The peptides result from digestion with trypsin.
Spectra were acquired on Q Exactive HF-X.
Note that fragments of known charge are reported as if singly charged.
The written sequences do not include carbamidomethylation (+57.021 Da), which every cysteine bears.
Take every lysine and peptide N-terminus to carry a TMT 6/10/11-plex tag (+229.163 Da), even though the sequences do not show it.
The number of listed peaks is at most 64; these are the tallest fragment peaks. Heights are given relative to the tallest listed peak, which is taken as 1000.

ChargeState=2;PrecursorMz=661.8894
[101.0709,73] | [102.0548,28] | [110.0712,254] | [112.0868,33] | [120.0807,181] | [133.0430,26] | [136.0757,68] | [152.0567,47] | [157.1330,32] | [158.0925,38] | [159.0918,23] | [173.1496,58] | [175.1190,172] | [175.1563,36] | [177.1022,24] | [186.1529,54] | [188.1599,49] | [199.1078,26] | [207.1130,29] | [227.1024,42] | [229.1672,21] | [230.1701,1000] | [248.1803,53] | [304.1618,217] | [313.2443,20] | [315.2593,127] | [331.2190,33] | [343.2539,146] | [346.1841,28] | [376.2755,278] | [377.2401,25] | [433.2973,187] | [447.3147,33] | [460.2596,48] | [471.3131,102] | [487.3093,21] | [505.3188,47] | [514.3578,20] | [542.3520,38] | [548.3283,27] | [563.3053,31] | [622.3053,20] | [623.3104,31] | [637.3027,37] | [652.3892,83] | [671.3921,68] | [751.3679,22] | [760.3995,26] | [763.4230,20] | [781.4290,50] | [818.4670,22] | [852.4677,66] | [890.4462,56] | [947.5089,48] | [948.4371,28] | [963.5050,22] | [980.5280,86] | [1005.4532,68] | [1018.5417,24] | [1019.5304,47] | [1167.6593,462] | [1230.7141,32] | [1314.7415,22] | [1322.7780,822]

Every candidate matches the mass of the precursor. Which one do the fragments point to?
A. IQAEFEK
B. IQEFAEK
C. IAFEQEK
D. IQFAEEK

Option A, IQAEFEK. b and y ions matched in the spectrum: 12 for A, 8 for B, 6 for C and 8 for D.

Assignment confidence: secure, 99%
Labelled peaks:
230.17 tag ion
1322.78 prec
376.28 y(1)
120.08 F immonium
343.25 b(1)
315.26 a(1)
471.31 b(2)
980.53 y(6)
652.39 y(3)
101.07 Q immonium
671.39 b(4)
852.47 y(5)
781.43 y(4)
947.51 b(6)
505.32 y(2)
542.35 b(3)
102.05 E immonium
963.51 y(6)-NH3
818.47 b(5)
487.31 y(2)-H2O
763.42 y(4)-H2O
514.36 a(3)